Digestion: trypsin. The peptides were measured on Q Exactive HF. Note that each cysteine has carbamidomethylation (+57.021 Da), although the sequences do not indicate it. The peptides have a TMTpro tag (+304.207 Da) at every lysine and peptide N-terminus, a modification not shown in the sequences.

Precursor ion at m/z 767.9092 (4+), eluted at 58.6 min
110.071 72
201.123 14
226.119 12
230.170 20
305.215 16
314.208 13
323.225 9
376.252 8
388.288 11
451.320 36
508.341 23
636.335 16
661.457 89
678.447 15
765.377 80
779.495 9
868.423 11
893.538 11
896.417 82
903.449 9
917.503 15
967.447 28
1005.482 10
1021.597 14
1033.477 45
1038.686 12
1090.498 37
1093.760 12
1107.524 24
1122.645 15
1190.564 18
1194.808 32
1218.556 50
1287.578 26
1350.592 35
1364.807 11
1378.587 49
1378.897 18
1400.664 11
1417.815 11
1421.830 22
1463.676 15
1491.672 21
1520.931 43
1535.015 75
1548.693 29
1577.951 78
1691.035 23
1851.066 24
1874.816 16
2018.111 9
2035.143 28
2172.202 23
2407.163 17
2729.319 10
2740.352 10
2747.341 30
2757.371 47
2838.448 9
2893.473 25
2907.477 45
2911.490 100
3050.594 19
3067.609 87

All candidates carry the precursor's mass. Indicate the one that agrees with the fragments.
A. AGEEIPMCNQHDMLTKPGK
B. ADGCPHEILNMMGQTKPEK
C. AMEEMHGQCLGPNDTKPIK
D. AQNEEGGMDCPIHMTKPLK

Pick C, AMEEMHGQCLGPNDTKPIK. b and y ions matched in the spectrum: 3 for A, 2 for B, 19 for C and 6 for D.

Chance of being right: 0.99
Fragment annotation: 110.071 H immonium; 305.215 tag ion; 376.252 b1; 451.320 y1; 636.335 b3; 661.457 y3; 765.377 b4; 868.423 a5; 896.417 b5; 1005.482 a6; 1033.477 b6; 1090.498 b7; 1093.760 y4; 1190.564 a8; 1194.808 y5; 1218.556 b8; 1350.592 a9; 1378.587 b9; 1463.676 a10; 1491.672 b10; 1520.931 y8; 1548.693 b11; 1577.951 y9; 1691.035 y10; 1851.066 y11; 1874.816 b14